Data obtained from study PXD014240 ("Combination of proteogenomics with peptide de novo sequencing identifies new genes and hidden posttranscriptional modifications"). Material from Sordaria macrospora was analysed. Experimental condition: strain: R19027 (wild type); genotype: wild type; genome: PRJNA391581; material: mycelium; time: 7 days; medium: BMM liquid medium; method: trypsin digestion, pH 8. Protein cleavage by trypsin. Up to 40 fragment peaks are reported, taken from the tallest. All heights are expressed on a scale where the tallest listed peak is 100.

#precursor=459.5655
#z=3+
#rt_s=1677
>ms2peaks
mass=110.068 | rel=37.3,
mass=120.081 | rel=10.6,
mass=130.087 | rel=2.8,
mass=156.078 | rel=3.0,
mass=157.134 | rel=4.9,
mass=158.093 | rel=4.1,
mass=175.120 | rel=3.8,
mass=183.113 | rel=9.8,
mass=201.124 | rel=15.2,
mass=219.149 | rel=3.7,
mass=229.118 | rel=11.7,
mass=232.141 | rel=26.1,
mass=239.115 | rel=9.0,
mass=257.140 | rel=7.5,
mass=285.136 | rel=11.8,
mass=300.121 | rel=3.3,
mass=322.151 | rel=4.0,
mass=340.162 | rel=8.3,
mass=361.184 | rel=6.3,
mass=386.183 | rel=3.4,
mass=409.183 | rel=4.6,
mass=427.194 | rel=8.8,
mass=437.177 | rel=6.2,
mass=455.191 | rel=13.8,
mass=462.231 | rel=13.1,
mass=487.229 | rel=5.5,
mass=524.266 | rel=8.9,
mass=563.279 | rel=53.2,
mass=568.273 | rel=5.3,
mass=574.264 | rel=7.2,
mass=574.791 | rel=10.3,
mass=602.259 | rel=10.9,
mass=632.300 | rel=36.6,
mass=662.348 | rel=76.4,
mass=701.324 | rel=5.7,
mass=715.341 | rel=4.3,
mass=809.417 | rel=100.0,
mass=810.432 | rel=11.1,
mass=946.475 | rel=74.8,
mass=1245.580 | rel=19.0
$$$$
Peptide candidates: {"IDTTHFVTTEGR": 0.99}
Chemical formula: C59H93N17O21 | Error: +1.1 ppm | Matched intensity: 82% | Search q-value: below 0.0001 | Protein's organism: Sordaria macrospora
What each peak is: y1 at 175.120, y2 at 232.141, y3 at 361.184, y4 at 462.231, y5 at 563.279, y6 at 662.348, y7 at 809.417, y8 at 946.475, y9(2+) at 524.266, y10(2+) at 574.791, y11(2+) at 632.300, b2 at 229.118, b5 at 568.273, b6 at 715.341, y1-NH3 at 158.093, y11-H2O at 1245.580, a2 at 201.124, internal TH at 239.115, internal HF-CO at 257.140, internal HF at 285.136, internal TTH-H2O at 322.151, internal TTH at 340.162, internal THF at 386.183, internal DTTH at 455.191, internal TTHF at 487.229, imm. F at 120.081